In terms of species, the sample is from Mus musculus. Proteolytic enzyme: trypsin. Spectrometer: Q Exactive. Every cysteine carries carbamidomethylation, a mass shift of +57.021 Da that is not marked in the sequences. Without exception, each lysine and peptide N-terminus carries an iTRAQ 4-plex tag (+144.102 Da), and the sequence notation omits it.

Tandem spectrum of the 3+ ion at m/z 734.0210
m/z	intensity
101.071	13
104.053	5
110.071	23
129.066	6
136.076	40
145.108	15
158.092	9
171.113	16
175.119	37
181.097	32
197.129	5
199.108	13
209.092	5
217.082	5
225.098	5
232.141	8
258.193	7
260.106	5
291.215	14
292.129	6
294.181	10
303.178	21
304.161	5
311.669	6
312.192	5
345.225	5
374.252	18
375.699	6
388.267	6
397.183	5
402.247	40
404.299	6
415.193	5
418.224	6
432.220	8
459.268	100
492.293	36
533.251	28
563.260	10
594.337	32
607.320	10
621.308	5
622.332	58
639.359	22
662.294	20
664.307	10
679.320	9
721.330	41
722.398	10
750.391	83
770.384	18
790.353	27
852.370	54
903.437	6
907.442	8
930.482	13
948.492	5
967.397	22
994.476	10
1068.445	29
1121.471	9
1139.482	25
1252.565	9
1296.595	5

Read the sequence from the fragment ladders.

Precursor m/z 734.0210 at 3+ works out to 2199.041 Da neutral mass.

Take water plus a proton (19.018) as the start and read the y series from the C-terminus:
y1 175.119: +156.101 = R
y2 304.161: +129.042 = E
y3 432.220: +128.059 = Q
y4 563.260: +131.040 = M
y5 664.307: +101.047 = T
y6 721.330: +57.023 = G
y7 852.370: +131.040 = M
y8 967.397: +115.027 = D
y9 1068.445: +101.048 = T
y10 1139.482: +71.037 = A
y11 1252.565: +113.083 = L/I
Subtract the last y ion from the whole peptide (MH+): 947.48 = a gap that this step does not resolve

b series, reading in from the N-terminus, initial value a proton (1.007):
b1 232.141: +231.134 = S with the terminal +144.10
b2 303.178: +71.037 = A
b3 402.247: +99.069 = V
b4 459.268: +57.021 = G
b5 622.332: +163.064 = Y
b6 750.391: +128.059 = Q
b8 948.492: +198.101 = possibly P + T (order not shown)

Combined: SAVGYQ<gap 198.101>LATDMGTMQER. These steps give only the mass of each gap. Each L may be isoleucine.

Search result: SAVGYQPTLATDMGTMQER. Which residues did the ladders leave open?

198.101 Da is PT, whose residues add up to 198.100.
Calculated mass 2199.042 Da; observed 2199.041 Da.

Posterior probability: 99%
Explained peaks: 101.07 immonium Q, 104.05 immonium M, 136.08 immonium Y, 145.11 intact tag, 158.09 y1-NH3, 171.11 AV internal, 175.12 y1, 181.10 PT-H2O internal, 199.11 PT internal, 217.08 TD internal, 232.14 b1, 260.11 MQ internal, 292.13 YQ internal, 294.18 PTL-H2O internal, 303.18 b2, 304.16 y2, 312.19 PTL internal, 374.25 a3, 402.25 b3, 415.19 y3-NH3, 432.22 y3, 459.27 b4, 563.26 y4, 594.34 a5, 622.33 b5, 664.31 y5, 721.33 y6, 722.40 a6, 750.39 b6, 852.37 y7, 930.48 b8-H2O, 948.49 b8, 967.40 y8, 1068.45 y9, 1121.47 y10-H2O, 1139.48 y10, 1252.57 y11